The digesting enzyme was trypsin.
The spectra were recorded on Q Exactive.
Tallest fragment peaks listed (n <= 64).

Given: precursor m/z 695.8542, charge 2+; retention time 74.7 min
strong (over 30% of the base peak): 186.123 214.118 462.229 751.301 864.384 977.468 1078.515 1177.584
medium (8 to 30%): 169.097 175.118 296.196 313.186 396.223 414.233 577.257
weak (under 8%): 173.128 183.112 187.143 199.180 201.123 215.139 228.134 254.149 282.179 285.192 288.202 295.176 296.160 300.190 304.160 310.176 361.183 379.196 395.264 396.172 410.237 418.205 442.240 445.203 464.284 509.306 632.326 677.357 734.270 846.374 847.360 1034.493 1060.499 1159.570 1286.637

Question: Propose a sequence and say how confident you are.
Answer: NVVTILC(+71.04)DTGER (0.90)

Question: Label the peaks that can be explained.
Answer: 173.128 (internal-VT-CO), 175.118 (y1), 183.112 (internal-VT-H2O), 186.123 (a2), 187.143 (internal-TI-CO), 201.123 (internal-VT), 214.118 (b2), 215.139 (internal-TI), 282.179 (internal-VVT-H2O), 285.192 (a3), 295.176 (b3-H2O), 296.160 (b3-NH3), 300.190 (internal-VVT), 304.160 (y2), 313.186 (b3), 361.183 (y3), 396.223 (b4-H2O), 414.233 (b4), 445.203 (y4-NH3), 462.229 (y4), 509.306 (b5-H2O), 577.257 (y5), 734.270 (y6-NH3), 751.301 (y6), 846.374 (y7-H2O), 847.360 (y7-NH3), 864.384 (y7), 977.468 (y8), 1060.499 (y9-H2O), 1078.515 (y9), 1159.570 (y10-H2O), 1177.584 (y10)

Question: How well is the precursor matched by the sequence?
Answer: That is an error of +1.2 ppm, since the calculated m/z is 695.8534.

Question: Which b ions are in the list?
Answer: b2, b3 and b4.

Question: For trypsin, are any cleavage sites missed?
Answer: No missed sites.